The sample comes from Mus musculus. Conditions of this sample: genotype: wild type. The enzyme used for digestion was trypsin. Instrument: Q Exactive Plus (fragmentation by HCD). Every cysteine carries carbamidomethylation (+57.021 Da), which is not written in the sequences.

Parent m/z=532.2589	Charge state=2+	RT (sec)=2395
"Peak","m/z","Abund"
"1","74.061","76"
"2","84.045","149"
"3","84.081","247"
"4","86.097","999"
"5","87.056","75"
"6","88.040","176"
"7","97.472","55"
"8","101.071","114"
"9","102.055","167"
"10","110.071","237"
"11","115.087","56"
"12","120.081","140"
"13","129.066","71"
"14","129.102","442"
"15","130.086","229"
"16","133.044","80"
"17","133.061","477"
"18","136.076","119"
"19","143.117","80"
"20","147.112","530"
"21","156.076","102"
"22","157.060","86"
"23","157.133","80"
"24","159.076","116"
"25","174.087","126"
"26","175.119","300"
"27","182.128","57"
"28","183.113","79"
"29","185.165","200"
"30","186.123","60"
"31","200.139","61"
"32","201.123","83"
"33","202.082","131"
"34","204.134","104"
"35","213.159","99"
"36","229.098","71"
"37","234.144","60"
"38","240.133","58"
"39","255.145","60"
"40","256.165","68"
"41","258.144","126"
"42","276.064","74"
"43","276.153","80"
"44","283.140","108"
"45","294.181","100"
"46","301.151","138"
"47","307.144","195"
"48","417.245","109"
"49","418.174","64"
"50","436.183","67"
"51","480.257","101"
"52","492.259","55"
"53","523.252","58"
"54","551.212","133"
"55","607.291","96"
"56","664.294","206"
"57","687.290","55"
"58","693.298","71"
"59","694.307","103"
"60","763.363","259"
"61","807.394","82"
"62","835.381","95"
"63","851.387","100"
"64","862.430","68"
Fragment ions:
y1 147.112
y2 307.144
y3 436.183
y4 551.212
y5 664.294
y6 763.363
y7 862.430
b2 202.082
b3 301.151
y1-H2O 129.102
y1-NH3 130.086
y3-H2O 418.174
b3-H2O 283.140
a1 87.056
a2 174.087
parent-H2O²⁺ 523.252
immonium E-H2O 84.045
immonium K-NH3 84.081
immonium L/I 86.097
immonium D 88.040
immonium E 102.055
immonium C(cam) 133.044
Sequence: NSVVIDECK
Estimated probability: 0.99
Intensity explained: 51%
Cleavages seen: 7 of 8
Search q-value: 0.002
Measured neutral mass: 1062.503 Da
Residues whose order the peaks leave open: N1-S2